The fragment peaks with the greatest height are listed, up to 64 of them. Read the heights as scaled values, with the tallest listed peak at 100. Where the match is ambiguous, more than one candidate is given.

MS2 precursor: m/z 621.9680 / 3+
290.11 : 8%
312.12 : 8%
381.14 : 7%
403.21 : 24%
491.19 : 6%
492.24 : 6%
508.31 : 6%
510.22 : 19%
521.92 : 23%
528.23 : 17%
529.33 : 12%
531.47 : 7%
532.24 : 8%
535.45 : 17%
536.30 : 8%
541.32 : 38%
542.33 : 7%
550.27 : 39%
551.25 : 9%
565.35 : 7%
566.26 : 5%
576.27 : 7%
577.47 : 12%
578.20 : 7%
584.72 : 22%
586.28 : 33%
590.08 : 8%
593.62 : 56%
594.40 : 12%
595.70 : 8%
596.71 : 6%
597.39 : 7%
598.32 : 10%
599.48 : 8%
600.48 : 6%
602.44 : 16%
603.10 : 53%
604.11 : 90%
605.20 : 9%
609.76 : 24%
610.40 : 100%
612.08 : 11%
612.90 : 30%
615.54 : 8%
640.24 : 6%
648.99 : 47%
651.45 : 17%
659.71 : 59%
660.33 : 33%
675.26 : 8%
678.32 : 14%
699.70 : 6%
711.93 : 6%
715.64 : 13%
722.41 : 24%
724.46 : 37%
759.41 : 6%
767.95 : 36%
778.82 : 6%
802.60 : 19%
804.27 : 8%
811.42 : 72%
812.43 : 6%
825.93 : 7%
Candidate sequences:
#1 ELSSEFEHLNQFLDR | 99%
Elemental formula: C82H122N22O28 | Calculated mass: 1862.8799 Da | Error: +1.2 ppm | Explained intensity: 47% | Bonds covered: 10 of 14 | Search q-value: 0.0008 | Measured neutral mass: 1862.882 Da | Order not fixed by the main ion series: E1-L2, H8-N10, D14-R15
Peak labels: 290.11 y2, 312.12 b3-H2O, 403.21 y3, 521.92 y8^2+, 528.23 b5-H2O or b9-H2O^2+, 541.32 y13^3+, 550.27 y4, 551.25 y4 13C, 577.47 y9-H2O^2+, 584.72 b10-H2O^2+, 586.28 y9^2+, 593.62 b10^2+, 648.99 b11-H2O^2+, 659.71 y10^2+, 675.26 b6-H2O, 678.32 y5, 722.41 b12-H2O^2+, 724.46 y11^2+, 767.95 y12^2+, 811.42 y13^2+

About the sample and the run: Spectra were acquired by CID fragmentation; the instrument was Orbitrap Fusion ETD. Fragment masses are of low resolution, good to about 0.5 m/z. These are synthetic peptides, not a digest.